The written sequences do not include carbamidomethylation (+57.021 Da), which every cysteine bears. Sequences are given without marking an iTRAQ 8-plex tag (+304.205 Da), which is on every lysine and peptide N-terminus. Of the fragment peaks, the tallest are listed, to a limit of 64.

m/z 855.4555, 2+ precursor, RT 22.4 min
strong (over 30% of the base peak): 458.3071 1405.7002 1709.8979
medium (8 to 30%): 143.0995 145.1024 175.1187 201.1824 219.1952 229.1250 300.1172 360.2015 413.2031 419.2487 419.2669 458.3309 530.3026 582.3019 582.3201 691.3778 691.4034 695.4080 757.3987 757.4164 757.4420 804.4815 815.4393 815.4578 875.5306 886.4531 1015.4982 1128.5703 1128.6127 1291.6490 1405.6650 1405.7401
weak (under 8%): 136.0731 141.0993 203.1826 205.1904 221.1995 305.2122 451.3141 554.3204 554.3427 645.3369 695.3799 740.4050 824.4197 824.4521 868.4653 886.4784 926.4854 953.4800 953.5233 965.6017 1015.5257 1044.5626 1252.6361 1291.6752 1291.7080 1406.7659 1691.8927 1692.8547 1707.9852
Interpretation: NYLEEPSDLVAR, probability 0.99
Mods: only the fixed ones; Formula: C68[13C]7H120N19[15N]O25; Calculated monoisotopic mass: 1708.8939 Da; Bond coverage: 7 of 11; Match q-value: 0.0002; Measured neutral mass: 1708.896 Da
Peak assignments: 175.1187 [y_1], 458.3071 [y_4], 757.4164 [y_7], 886.4531 [y_8], 1015.4982 [y_9], 1128.5703 [y_10], 1291.6490 [y_11], 419.2487 [b_1], 582.3201 [b_2], 695.4080 [b_3], 824.4521 [b_4], 953.4800 [b_5], 229.1250 [y_2-17], 740.4050 [y_7-17], 868.4653 [y_8-18], 554.3204 [a_2], 1709.8979 [precursor], 300.1172 [internal PSD], 413.2031 [internal PSDL], 136.0731 [immonium Y], 305.2122 [tag ion]

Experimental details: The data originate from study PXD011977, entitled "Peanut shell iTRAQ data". The sample is from Arachis hypogaea. Sample conditions: run type: fraction series; material: shell; extract: high-pH reversed-phase peptide fraction; itraq channels: mixed treatment conditions. The peptides come from proteins digested with trypsin. Tandem mass spectra were obtained on TripleTOF 5600.